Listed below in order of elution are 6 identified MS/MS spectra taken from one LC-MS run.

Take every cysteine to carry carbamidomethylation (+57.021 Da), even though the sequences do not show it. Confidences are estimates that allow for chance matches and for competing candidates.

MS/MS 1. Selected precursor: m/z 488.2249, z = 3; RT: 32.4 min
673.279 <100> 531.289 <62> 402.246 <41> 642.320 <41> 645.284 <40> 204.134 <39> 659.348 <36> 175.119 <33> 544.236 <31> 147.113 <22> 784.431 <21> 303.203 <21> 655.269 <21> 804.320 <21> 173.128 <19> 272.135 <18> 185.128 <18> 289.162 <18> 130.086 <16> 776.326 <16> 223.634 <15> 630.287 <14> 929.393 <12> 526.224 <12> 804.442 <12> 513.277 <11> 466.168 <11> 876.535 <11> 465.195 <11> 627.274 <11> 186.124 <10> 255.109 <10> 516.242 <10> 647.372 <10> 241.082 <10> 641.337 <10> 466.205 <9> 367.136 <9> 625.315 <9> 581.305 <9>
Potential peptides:
* EREEEMQELNR (prob. 99%)
Theoretical neutral mass: 1461.6518 Da
Precursor mass error: +0.7 ppm
Annotation: [(175.119, "y1"), (289.162, "y2"), (402.246, "y3"), (531.289, "y4"), (659.348, "y5"), (544.236, "b4"), (673.279, "b5"), (804.320, "b6"), (272.135, "y2-NH3"), (513.277, "y4-H2O"), (641.337, "y5-H2O"), (642.320, "y5-NH3"), (526.224, "b4-H2O"), (655.269, "b5-H2O"), (516.242, "a4"), (645.284, "a5"), (776.326, "a6")]

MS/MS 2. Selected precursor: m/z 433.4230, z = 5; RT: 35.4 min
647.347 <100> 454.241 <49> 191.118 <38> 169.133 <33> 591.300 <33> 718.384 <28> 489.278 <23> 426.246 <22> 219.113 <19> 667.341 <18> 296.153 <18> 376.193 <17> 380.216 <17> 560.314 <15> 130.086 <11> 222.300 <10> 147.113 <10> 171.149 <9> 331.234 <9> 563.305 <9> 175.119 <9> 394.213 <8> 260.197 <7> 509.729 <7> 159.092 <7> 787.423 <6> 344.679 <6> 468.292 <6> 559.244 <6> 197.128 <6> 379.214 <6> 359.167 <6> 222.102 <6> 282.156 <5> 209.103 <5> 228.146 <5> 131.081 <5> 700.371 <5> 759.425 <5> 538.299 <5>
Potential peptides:
* RAPEHPVPTGHQDSWHALK (prob. 99%)
Theoretical neutral mass: 2162.0770 Da
Precursor mass error: +0.8 ppm
Annotation: [(147.113, "y1"), (260.197, "y2"), (331.234, "y3"), (468.292, "y4"), (228.146, "b2"), (454.241, "b4"), (591.300, "b5"), (296.153, "b5²⁺"), (344.679, "b6²⁺"), (787.423, "b7"), (394.213, "b7²⁺"), (130.086, "y1-NH3"), (219.113, "b4-NH3²⁺"), (426.246, "a4"), (563.305, "a5"), (759.425, "a7"), (159.092, "W immonium")]

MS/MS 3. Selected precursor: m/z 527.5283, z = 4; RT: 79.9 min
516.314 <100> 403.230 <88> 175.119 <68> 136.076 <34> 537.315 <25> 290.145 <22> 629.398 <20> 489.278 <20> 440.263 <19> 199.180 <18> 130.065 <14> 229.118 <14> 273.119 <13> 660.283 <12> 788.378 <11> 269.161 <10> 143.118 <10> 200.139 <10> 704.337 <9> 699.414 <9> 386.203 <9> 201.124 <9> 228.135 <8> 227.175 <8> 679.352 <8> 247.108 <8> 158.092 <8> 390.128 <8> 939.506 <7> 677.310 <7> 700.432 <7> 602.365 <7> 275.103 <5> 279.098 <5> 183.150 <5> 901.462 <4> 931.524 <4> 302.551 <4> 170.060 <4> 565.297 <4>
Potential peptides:
* KVSDDDKLVEYDALLLDR (prob. 99%)
Theoretical neutral mass: 2106.0845 Da
Precursor mass error: -0.2 ppm
Annotation: [(175.119, "y1"), (290.145, "y2"), (403.230, "y3"), (516.314, "y4"), (629.398, "y5"), (700.432, "y6"), (660.283, "b6"), (788.378, "b7"), (901.462, "b8"), (704.337, "b12²⁺"), (158.092, "y1-NH3"), (273.119, "y2-NH3"), (386.203, "y3-NH3"), (199.180, "int. LL-CO"), (201.124, "int. VE-CO"), (227.175, "int. LL"), (229.118, "int. VE"), (279.098, "int. YD"), (136.076, "Y immonium")]

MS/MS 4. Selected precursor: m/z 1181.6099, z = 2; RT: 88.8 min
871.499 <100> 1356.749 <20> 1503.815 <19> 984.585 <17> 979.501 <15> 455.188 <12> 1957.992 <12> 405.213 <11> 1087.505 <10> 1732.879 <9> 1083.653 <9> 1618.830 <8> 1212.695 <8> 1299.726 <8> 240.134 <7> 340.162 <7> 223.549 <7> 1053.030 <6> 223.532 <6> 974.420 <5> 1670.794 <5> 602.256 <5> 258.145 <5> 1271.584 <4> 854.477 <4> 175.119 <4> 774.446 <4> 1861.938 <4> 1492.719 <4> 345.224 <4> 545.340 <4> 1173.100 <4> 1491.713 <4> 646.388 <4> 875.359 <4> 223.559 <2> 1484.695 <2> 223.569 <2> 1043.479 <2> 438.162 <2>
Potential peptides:
* EKFPGANDFGSEVIPGATSLGLR (prob. 99%)
Theoretical neutral mass: 2361.1965 Da
Precursor mass error: +3.7 ppm
Annotation: [(175.119, "y1"), (345.224, "y3"), (545.340, "y5"), (646.388, "y6"), (774.446, "y8"), (871.499, "y9"), (984.585, "y10"), (1083.653, "y11"), (1212.695, "y12"), (1299.726, "y13"), (1356.749, "y14"), (1503.815, "y15"), (1618.830, "y16"), (1732.879, "y17"), (1957.992, "y20"), (979.501, "y20²⁺"), (1053.030, "y21²⁺"), (258.145, "b2"), (405.213, "b3"), (1491.713, "b14"), (854.477, "y9-NH3"), (240.134, "b2-H2O"), (1173.100, "parent-NH3²⁺"), (340.162, "int. PGAN"), (455.188, "int. PGAND"), (602.256, "int. PGANDF"), (1492.719, "b14+i")]
Likely also present: EGVDYESVNVLDEEYNYGLR, 2+, precursor 1182.04. Ions: y8 1043.479, y10 1271.584, y12 1484.695, y14 1670.794

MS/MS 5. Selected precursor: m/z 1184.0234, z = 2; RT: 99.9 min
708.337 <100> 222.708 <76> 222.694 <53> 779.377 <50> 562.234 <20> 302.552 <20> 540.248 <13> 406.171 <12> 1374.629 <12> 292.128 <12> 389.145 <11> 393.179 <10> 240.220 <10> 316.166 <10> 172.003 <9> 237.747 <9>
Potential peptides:
* QYNLDNNMDGFYIAPAFMDK (prob. 90%)
Theoretical neutral mass: 2366.0348 Da
Precursor mass error: -1.1 ppm
Annotation: [(393.179, "y3"), (540.248, "y4"), (708.337, "y6"), (779.377, "y7"), (1374.629, "y12"), (292.128, "b2"), (406.171, "b3"), (389.145, "b3-NH3"), (316.166, "int. PAF"), (562.234, "int. PAFMD")]

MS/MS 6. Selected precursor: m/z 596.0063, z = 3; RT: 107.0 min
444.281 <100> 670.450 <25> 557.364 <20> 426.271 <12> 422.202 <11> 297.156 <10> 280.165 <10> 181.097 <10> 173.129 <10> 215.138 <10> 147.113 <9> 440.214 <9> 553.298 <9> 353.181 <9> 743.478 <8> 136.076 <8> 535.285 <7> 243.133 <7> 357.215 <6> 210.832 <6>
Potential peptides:
* ELQSIVMDSIIIPTVK (prob. 90%)
Theoretical neutral mass: 1784.9958 Da
Precursor mass error: +0.7 ppm
Annotation: [(147.113, "y1"), (444.281, "y4"), (557.364, "y5"), (670.450, "y6"), (243.133, "b2"), (426.271, "y4-H2O"), (353.181, "b3-H2O"), (440.214, "b4-H2O"), (553.298, "b5-H2O"), (215.138, "a2")]

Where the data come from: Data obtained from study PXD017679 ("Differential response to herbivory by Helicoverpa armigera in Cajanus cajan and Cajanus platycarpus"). The sample under study is from Cajanus cajan. Leaf protein extraction, FASP digestion with trypsin, C18 stage-tip cleanup, LC-MS/MS on Q Exactive HF. The sample: material: leaf. The peptides come from proteins digested with trypsin. The instrument was Q Exactive HF.